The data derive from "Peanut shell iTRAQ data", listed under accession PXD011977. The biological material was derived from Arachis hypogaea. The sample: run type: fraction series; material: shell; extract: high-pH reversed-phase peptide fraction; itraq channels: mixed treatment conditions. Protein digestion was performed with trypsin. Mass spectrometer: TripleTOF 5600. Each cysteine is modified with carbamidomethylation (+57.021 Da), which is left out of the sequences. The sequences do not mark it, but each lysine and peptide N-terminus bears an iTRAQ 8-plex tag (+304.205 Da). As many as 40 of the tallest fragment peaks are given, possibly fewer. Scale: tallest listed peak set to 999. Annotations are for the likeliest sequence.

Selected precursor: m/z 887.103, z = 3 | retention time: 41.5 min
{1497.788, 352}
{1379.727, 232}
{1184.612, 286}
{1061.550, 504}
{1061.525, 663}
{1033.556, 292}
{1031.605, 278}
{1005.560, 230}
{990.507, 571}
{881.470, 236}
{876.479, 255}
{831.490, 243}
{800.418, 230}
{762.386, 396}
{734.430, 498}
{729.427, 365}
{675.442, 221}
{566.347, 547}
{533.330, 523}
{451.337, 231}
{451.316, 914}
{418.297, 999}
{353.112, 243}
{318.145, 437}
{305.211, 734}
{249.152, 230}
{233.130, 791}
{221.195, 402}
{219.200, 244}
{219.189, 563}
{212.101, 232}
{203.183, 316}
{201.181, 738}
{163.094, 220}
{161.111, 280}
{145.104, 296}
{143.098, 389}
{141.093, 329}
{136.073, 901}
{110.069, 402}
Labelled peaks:
- 451.316: y1
- 566.347: y2
- 418.297: b1
- 533.330: b2
- 762.386: b4
- 990.507: b6
- 1061.550: b7
- 1033.556: a7
- 318.145: int. PYG
- 136.073: imm. Y
- 305.211: intact tag
Proposed sequence: IN[Deamidated]DNVEAPYGYM[Oxidation]ELYDK (60%); else INDN[Deamidated]VEAPYGYM[Oxidation]ELYDK (15%)
Observed mass: 2658.287 Da